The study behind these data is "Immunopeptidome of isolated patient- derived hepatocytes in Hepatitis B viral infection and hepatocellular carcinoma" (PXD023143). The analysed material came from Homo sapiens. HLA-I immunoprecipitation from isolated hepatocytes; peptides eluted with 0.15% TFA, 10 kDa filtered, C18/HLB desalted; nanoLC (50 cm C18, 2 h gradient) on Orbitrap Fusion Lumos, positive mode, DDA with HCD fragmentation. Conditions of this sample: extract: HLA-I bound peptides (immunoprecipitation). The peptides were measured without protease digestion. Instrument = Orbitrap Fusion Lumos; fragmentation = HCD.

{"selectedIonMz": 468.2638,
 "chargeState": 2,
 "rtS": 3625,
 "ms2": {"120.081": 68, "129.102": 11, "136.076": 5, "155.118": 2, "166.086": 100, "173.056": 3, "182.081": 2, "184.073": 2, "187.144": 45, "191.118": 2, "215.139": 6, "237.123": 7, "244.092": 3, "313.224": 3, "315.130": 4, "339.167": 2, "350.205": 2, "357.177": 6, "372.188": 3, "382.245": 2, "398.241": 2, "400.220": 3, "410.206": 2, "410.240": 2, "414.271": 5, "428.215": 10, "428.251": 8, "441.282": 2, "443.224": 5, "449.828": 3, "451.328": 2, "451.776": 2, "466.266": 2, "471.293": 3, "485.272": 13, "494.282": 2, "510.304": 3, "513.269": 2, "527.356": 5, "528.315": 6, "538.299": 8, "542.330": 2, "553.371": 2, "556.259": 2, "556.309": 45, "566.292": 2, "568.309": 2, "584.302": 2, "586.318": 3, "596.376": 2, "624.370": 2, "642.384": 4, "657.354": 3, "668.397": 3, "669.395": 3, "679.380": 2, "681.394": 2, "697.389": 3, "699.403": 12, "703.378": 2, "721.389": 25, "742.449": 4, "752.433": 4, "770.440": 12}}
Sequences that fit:
#1 TIKALDGAF, firm
Molecular formula: C43H70N10O13 | Precursor mass error: +0.7 ppm | Matched intensity: 65%
Labelled peaks: y1 166.086, y2 237.123, y7 721.389, b2 215.139, b4 414.271, b5 527.356, b6 642.384, b7 699.403, b7(2+) 350.205, b8 770.440, y7-18 703.378, b6-18 624.370, b7-18 681.394, b8-18 752.433, a2 187.144, a8 742.449, int. DG 173.056, int. DGA 244.092, int. IKA 313.224, int. ALDG 357.177, int. KALD 428.251, Imm-F 120.081